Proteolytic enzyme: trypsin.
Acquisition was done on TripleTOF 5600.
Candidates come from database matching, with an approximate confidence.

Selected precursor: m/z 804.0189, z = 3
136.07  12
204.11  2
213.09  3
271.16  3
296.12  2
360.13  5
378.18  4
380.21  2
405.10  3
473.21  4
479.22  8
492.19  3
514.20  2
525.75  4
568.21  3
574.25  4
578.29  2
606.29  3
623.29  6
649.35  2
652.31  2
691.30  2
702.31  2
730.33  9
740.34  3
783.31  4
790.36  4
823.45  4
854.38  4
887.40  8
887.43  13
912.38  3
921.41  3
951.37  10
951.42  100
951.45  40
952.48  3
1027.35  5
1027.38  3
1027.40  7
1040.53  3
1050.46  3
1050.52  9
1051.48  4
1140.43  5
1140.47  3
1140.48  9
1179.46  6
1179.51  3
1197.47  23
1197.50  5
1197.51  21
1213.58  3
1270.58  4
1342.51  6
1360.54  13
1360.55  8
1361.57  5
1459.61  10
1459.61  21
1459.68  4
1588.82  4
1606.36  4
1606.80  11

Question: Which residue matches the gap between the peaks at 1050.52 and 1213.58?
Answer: The observed gap, 163.06, agrees with the residue mass of tyrosine (Y), 163.06.

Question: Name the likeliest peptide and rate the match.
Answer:
  IGSM(+15.99)FAC(+57.02)EDLGYVPDM(+15.99)ITC(+57.02)AK (near certain, 99%)

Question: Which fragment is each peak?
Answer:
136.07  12 [Y immonium]
204.11  2 [?]
213.09  3 [?]
271.16  3 [?]
296.12  2 [?]
360.13  5 [?]
378.18  4 [y3]
380.21  2 [?]
405.10  3 [?]
473.21  4 [internal PDM(+15.99)I]
479.22  8 [y4]
492.19  3 [?]
514.20  2 [?]
525.75  4 [y9²⁺]
568.21  3 [?]
574.25  4 [internal PDM(+15.99)IT]
578.29  2 [?]
606.29  3 [?]
623.29  6 [b6]
649.35  2 [?]
652.31  2 [?]
691.30  2 [?]
702.31  2 [?]
730.33  9 [?]
740.34  3 [?]
783.31  4 [b7]
790.36  4 [?]
823.45  4 [?]
854.38  4 [y7]
887.40  8 [?]
887.43  13 [y8-CH4SO]
912.38  3 [b8]
921.41  3 [y16-NH3²⁺]
951.37  10 [?]
951.42  100 [y8]
951.45  40 [?]
952.48  3 [?]
1027.35  5 [?]
1027.38  3 [b9]
1027.40  7 [?]
1040.53  3 [?]
1050.46  3 [?]
1050.52  9 [y9]
1051.48  4 [?]
1140.43  5 [?]
1140.47  3 [b10]
1140.48  9 [?]
1179.46  6 [b11-H2O]
1179.51  3 [?]
1197.47  23 [?]
1197.50  5 [b11]
1197.51  21 [?]
1213.58  3 [y10]
1270.58  4 [y11]
1342.51  6 [b12-H2O]
1360.54  13 [?]
1360.55  8 [b12]
1361.57  5 [b12+i]
1459.61  10 [?]
1459.61  21 [b13]
1459.68  4 [?]
1588.82  4 [?]
1606.36  4 [?]
1606.80  11 [?]

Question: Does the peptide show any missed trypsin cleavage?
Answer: Missed cleavages: none.